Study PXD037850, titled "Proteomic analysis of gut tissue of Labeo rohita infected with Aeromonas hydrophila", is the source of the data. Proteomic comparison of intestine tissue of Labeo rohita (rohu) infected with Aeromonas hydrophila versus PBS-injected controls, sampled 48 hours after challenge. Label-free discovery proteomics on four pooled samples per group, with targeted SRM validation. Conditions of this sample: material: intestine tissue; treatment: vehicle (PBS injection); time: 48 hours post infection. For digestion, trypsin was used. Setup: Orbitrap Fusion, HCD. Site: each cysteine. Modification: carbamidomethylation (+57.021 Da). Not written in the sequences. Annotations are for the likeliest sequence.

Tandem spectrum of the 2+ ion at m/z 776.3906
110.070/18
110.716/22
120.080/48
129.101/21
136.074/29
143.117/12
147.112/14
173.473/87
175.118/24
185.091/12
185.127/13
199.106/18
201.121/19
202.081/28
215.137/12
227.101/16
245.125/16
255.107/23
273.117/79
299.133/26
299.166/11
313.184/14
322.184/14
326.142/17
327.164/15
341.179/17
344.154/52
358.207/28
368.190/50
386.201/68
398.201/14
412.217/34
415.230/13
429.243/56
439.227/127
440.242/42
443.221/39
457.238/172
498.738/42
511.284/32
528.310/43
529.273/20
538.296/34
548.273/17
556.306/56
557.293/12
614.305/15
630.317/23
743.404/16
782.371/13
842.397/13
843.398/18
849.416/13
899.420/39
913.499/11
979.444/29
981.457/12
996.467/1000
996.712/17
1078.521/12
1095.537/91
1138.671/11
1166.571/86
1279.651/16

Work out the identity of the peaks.
175.118 y(1) +R | 614.305 y(6) | 842.397 y(8) +PM | 899.420 y(9) +G | 996.467 y(10) +P | 498.738 y(10)++ | 1095.537 y(11) +V | 548.273 y(11)++ | 1166.571 y(12) +A | 1279.651 y(13) +L | 202.081 b(3) +SGG | 273.117 b(4) +A | 386.201 b(5) +L | 457.238 b(6) +A | 556.306 b(7) +V | 979.444 y(10)-NH3 | 1078.521 y(11)-NH3 | 255.107 b(4)-H2O | 368.190 b(5)-H2O | 439.227 b(6)-H2O | 538.296 b(7)-H2O | 245.125 a(4) | 358.207 a(5) | 429.243 a(6) | 528.310 a(7) | 185.127 int AL | 313.184 int GALA

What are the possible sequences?
#1 SGGALAVPGPMGPMGPR (confidence 99%)

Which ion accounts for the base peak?
The m/z 996.467 peak is y(10), meaning the last 10 residues (PGPMGPMGPR), charge 1+.

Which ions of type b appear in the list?
b3, b4, b5, b6 and b7.

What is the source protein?
Collagen alpha-1(I) chain-like protein (ROHU_005958, A0A498N8X6), residues 168 to 184; it is shared, with other genes numbering 1.